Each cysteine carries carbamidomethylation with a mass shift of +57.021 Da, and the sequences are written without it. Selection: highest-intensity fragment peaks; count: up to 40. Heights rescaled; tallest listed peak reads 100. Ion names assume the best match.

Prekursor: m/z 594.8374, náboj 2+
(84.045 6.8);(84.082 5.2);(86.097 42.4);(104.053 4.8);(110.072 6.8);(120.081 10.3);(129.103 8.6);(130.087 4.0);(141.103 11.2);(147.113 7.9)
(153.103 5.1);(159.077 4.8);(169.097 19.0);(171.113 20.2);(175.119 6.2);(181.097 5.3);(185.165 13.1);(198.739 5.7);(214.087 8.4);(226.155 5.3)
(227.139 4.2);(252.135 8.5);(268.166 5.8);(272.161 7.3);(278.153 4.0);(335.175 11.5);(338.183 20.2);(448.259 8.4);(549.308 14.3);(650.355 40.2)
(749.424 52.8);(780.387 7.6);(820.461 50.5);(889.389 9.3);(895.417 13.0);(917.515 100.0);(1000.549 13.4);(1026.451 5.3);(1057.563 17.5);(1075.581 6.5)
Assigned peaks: 147.11 y1+, 278.15 y2+, 335.18 y3+, 448.26 y4+, 549.31 y5+, 650.36 y6+, 749.42 y7+, 820.46 y8+, 917.52 y9+, 1075.58 y11+, 171.11 b2+, 272.16 b3+, 129.10 y1-H2O+, 130.09 y1-NH3+, 1000.55 y10-H2O+, 1057.56 y11-H2O+, 153.10 b2-H2O+, 141.10 int. PA-CO, 159.08 int. GT, 169.10 int. PA, 268.17 int. PAV, 84.08 imm(K-NH3), 86.10 imm(L/I), 104.05 imm(M)
Rank 1: IGTPAVTTLGMK
Confidence: very strong, 99%
Not ruled out: -
PTMs: none; Precursor mass error: +1.6 ppm; Bond coverage: 11 of 11; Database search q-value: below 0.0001; Order not shown by the fragments: none

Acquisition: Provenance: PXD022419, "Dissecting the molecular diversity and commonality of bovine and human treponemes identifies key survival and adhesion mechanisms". Experimental condition: organism: Treponema phagedenis; material: cell pellet. Proteins were subjected to digestion with trypsin. The instrument in this experiment was Q Exactive.